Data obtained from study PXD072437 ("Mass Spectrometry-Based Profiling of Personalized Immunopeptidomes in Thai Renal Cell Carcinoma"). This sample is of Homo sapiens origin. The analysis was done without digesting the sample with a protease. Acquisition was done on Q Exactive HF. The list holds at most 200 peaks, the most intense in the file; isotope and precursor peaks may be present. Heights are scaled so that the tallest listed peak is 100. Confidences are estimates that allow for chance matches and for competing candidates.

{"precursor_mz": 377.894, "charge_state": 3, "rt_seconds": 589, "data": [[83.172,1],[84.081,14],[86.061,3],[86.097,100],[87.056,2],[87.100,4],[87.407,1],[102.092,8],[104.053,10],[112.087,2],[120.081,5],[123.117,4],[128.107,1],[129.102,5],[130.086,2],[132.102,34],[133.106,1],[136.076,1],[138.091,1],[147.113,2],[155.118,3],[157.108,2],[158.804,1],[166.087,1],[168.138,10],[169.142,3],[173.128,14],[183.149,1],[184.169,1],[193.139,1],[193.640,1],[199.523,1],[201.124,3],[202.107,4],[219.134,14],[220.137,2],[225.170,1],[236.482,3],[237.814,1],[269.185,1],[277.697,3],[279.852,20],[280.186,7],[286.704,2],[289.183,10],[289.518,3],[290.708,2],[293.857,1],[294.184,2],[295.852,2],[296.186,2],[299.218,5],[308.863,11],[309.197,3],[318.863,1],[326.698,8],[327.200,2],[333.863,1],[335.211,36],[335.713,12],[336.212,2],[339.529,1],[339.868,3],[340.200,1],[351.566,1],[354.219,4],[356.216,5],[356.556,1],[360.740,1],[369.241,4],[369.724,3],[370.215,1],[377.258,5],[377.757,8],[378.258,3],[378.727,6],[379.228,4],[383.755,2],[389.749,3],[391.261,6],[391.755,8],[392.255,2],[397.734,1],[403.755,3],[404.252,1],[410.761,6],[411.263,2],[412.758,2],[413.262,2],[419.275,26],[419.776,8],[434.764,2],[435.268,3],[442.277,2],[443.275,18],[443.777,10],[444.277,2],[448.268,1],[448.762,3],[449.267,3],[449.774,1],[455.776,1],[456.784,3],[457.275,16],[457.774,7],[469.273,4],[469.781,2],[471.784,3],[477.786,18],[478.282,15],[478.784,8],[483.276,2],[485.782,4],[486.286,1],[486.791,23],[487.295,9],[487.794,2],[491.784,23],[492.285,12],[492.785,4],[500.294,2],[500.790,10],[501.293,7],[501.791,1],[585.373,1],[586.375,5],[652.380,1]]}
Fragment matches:
mz,ion
132.102,y1
219.134,y2
277.697,b4++
335.211,b5++
391.755,b6++
457.275,b7++
500.790,b8++
201.124,y2-H2O
269.185,b4-NH3++
326.698,b5-NH3++
448.268,b7-H2O++
448.762,b7-NH3++
491.784,b8-H2O++
84.081,K-NH3 immonium
86.097,L/I immonium
104.053,M immonium
112.087,R-NH3 immonium
87.100,L/I immonium 13C
133.106,y1 13C
220.137,y2 13C
327.200,b5-NH3++ 13C
335.713,b5++ 13C
336.212,b5++ 13C2
392.255,b6++ 13C
449.267,b7-NH3++ 13C
457.774,b7++ 13C
492.285,b8-H2O++ 13C
492.785,b8-H2O++ 13C2
501.293,b8++ 13C
501.791,b8++ 13C2
Ranking:
- RIKRDIMSI 99%
Modifications: none | Chemical formula: C48H90N16O13S | Calculated monoisotopic mass: 1130.6594 Da | Protein: Ubiquitin-conjugating enzyme E2 Z (UBE2Z, Q9H832) | Species: Homo sapiens | Precursor neutral mass: 1130.660 Da | Order not shown by the fragments: R1-R4